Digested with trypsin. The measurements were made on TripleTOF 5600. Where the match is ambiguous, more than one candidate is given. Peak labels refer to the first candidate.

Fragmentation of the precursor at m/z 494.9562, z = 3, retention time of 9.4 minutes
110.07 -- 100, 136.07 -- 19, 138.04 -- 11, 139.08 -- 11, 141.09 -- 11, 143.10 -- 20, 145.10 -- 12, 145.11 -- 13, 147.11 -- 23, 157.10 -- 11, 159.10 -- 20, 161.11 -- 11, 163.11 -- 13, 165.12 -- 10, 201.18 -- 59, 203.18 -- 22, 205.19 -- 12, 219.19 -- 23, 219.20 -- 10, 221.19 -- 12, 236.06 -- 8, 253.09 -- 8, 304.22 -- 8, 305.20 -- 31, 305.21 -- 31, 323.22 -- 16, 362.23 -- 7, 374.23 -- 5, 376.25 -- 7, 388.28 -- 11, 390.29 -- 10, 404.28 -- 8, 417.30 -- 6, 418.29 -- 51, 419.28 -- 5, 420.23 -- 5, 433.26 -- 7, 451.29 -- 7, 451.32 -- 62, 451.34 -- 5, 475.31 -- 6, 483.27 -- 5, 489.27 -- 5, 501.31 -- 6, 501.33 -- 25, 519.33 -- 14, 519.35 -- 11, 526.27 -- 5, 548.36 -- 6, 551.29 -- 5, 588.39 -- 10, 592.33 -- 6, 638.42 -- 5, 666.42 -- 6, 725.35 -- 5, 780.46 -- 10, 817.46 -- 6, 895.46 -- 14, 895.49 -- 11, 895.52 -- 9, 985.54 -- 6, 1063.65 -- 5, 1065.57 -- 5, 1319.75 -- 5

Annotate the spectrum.
451.32 [y1 +K(itraq8)], 588.39 [y2 +H], 817.46 [y4 +ND], 1065.57 [y6 +TF], 418.29 [b1 +(itraq8)-L], 519.35 [b2 +T], 666.42 [b3 +F], 780.46 [b4 +N], 895.49 [b5 +D], 501.33 [b2-H2O], 390.29 [a1], 638.42 [a3], 110.07 [imm H]

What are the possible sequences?
1. (itraq8)-LTFNDHK(itraq8) [99%]